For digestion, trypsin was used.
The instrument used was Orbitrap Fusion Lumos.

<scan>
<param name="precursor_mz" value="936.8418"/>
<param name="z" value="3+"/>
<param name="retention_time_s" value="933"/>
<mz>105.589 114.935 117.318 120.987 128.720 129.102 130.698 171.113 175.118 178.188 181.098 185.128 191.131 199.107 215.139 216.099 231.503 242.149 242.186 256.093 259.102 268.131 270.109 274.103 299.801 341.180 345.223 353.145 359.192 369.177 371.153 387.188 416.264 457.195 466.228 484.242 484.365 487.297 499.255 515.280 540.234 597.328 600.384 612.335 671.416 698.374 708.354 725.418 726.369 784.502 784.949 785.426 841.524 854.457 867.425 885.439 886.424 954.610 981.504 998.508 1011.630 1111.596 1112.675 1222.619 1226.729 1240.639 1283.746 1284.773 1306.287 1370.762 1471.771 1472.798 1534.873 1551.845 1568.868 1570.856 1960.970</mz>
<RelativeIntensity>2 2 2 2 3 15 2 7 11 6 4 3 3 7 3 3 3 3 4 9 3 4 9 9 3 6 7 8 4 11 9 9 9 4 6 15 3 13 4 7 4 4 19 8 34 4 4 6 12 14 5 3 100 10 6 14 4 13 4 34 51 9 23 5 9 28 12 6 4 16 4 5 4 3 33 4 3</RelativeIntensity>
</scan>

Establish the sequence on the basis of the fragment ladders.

In neutral form, the 3+ precursor at m/z 936.8418 has a mass of 2807.504 Da.

The y-ion series, read from the C-terminus, with a start of 19.018 (water plus a proton):
y1 175.118: +156.100 = R
y3 345.223: +170.105 = a gap that could be A + V, or G + L/I
y4 416.264: +71.041 = A
y5 487.297: +71.033 = A
y6 600.384: +113.087 = L/I
y7 671.416: +71.032 = A
y8 784.502: +113.086 = L/I
y9 841.524: +57.022 = G
y10 954.610: +113.086 = L/I
y11 1011.630: +57.020 = G
y12 1112.675: +101.045 = T
y13 1226.729: +114.054 = N
y14 1283.746: +57.017 = G
y15 1370.762: +87.016 = S
y17 1568.868: +198.106 = a gap that could be P + T
Gap between the last y ion and the whole peptide (MH+): 1239.64 = residues not identified by this step

For the b series, read from the N-terminus and start from a proton (1.007):
b? 274.103: +273.096 = a gap that could be C(+57.02) + L/I, or S + W
b? 387.188: +113.085 = L/I
b? 515.280: +128.092 = K
b? 612.335: +97.055 = P
b? 885.439: +273.104 = a gap that could be C(+57.02) + L/I, or S + W
b? 998.508: +113.069 = L/I
b? 1111.596: +113.088 = L/I
b? 1240.639: +129.043 = E

From these steps alone: [gap 273.096]LKP[gap 273.104]LLE[gap 198.106]SGNTGLGLALAA[gap 170.105]R. Any L could be I.

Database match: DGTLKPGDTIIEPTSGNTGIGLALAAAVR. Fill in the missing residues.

273.096 = DGT (calculated 273.096)
273.104 = GDT (calculated 273.096)
198.106 = PT (calculated 198.100)
170.105 = AV (calculated 170.106)
Its calculated mass is 2807.503 Da, and the precursor gives 2807.504.

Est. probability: 99%
Interpreted peaks:
- 841.524: y9
- 1011.630: y11
- 671.416: y7
- 998.508: b10
- 1568.868: y17
- 1240.639: b12
- 1112.675: y12
- 600.384: y6
- 1370.762: y15
- 484.242: PGDTI internal
- 784.502: y8
- 885.439: b9
- 954.610: y10
- 487.297: y5
- 1283.746: y14
- 369.177: b4-18
- 175.118: y1
- 1111.596: b11
- 371.153: PGDT internal
- 416.264: y4
- 274.103: b3
- 256.093: b3-18
- 270.109: PGD internal
- 1226.729: y13
- 387.188: b4
- 612.335: b6
- 199.107: PT internal
- 171.113: GI internal
- 345.223: y3
- 515.280: b5
- 867.425: b9-18
- 784.949: y17(2+)
- 1222.619: b12-18
- 181.098: PT-18 internal
- 359.192: a4
- 242.186: LK internal
- 1551.845: y17-17
- 215.139: TL internal
- 259.102: SGN internal
- 242.149: GLA internal
- 216.099: NT internal
- 185.128: LA internal